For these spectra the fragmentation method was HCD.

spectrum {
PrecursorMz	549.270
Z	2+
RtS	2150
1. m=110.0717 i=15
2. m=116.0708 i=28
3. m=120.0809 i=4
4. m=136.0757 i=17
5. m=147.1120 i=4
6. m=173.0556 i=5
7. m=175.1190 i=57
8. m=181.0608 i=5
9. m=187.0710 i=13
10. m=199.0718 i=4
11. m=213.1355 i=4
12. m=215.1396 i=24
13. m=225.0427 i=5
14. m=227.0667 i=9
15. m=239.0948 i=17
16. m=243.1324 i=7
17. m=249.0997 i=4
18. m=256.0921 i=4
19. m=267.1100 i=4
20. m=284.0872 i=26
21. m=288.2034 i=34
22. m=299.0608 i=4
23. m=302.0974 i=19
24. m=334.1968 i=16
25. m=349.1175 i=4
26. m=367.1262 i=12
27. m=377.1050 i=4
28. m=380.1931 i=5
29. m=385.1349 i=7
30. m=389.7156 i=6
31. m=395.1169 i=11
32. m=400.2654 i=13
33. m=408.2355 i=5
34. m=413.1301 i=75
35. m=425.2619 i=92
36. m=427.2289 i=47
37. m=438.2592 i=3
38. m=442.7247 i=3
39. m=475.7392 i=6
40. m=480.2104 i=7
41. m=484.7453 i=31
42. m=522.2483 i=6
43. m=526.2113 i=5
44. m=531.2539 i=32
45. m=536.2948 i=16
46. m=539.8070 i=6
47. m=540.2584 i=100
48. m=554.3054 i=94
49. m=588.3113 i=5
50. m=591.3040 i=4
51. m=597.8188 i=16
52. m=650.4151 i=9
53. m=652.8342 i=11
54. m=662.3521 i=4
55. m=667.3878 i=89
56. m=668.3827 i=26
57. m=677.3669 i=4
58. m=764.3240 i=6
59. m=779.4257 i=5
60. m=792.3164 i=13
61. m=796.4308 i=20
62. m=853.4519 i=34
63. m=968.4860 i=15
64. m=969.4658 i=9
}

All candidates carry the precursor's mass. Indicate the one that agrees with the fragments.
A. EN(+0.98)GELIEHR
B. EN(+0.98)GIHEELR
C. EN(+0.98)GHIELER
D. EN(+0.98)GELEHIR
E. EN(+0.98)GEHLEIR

D
A count of matched b and y ions gives 10 for A, 8 for B, 7 for C, 12 for D and 10 for E.

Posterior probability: 90%
Fragment matches: 540.2584 (p-H2O^2), 554.3054 (y4), 425.2619 (y3), 667.3878 (y5), 413.1301 (b4-H2O), 175.1190 (y1), 427.2289 (y7^2), 853.4519 (y7), 288.2034 (y2), 484.7453 (y8^2), 284.0872 (b3-H2O), 215.1396 (internal EL-CO), 796.4308 (y6), 302.0974 (b3), 536.2948 (y4-H2O), 334.1968 (y5^2), 968.4860 (y8), 110.0717 (immonium H), 187.0710 (internal GE), 792.3164 (b7-H2O), 227.0667 (b2-H2O), 243.1324 (internal EL), 389.7156 (y6-H2O^2), 475.7392 (y8-H2O^2), 173.0556 (internal N(+0.98)G), 526.2113 (b5-H2O), 380.1931 (internal LEH), 408.2355 (y3-NH3), 267.1100 (internal EH), 249.0997 (internal EH-H2O)